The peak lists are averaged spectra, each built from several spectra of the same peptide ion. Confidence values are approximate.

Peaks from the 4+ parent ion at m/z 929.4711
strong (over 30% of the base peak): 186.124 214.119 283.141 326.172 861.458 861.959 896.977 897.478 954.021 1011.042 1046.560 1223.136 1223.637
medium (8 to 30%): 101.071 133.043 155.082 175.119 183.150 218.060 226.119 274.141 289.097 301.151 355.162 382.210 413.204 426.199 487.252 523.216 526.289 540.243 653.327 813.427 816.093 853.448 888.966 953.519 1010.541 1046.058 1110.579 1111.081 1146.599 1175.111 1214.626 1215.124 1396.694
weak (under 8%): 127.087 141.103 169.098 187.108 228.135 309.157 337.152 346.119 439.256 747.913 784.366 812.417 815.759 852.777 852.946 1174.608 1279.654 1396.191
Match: NVSVSPIDIGC[Carbamidomethyl]QPGAEANIAPMC[Carbamidomethyl]LLANVAHANRVR
Certainty: 0.90
Lower-ranked matches: n/a
Modified residues: carbamidomethylation on C11 and carbamidomethylation on C23 | Bonds covered: 13 of 34 | Protein match: Keratin, type I cuticular Ha8 (KRT38, O76015) | Location: 22-56 | Protein's organism: Homo sapiens | Stretches of unproven order: N1-V2, V4-S5, P6-D8, I9-Q12, G14-A15, P21-V34
Peak annotations: y1 at 175.119, y15^2+ at 861.458, y16^2+ at 896.977, y17^2+ at 953.519, y18^2+ at 1010.541, y19^2+ at 1046.058, y20^2+ at 1110.579, y22^2+ at 1174.608, y23^2+ at 1223.136, y23^3+ at 815.759, b2 at 214.119, b3 at 301.151, b5 at 487.252, b8 at 812.417, y15-17^2+ at 852.946, y23-17^2+ at 1214.626, b3-18 at 283.141, b4-18 at 382.210, a2 at 186.124, PGA internal at 226.119, SVS internal at 274.141, PID internal at 326.172, GC[Carbamidomethyl]Q internal at 346.119, PGAE internal at 355.162, SPID internal at 413.204, PGAEA internal at 426.199, PIDI internal at 439.256, PGAEAN internal at 540.243, immonium Q at 101.071, immonium C(cam) at 133.043, y23^3+ 13C at 816.093, y15^2+ 13C at 861.959, y16^2+ 13C at 897.478, y17^2+ 13C at 954.021, y18^2+ 13C at 1011.042, y19^2+ 13C at 1046.560, y20^2+ 13C at 1111.081, y22^2+ 13C at 1175.111, y23-17^2+ 13C at 1215.124, y23^2+ 13C at 1223.637

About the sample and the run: The biological material was derived from Homo sapiens. The fragments were produced by HCD.